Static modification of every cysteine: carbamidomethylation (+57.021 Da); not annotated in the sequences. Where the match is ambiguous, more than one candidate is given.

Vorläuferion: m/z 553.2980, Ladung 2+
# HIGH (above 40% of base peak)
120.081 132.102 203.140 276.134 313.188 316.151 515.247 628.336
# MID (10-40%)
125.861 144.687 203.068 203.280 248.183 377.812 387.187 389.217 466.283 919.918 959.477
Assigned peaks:
515.247  b5
628.336  b6
120.081  F immonium
276.134  int. FQ
132.102  y1
316.151  b3
203.140  y2
313.188  y3-18
387.187  b4
389.217  int. QIF
203.068  b2
What it could be:
- SDLAQIFQAL | 99%
Formula: C50H80N12O16
Error: -0.1 ppm
Matched intensity: 78%
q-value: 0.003
Precursor neutral mass: 1104.581 Da
Peptide ends: one end was not made by the enzyme

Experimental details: The study covers Spodoptera frugiperda and Trichoplusia ni. Experimental condition: strain: High Five; material: cells; extract: tryptic peptides, high pH reversed-phase prefractionated; method: MaxQuant Andromeda peak list, HCD FTMS. Proteins were digested with trypsin. Processing: isotope clusters collapsed and converted to charge 1; other peaks left as measured.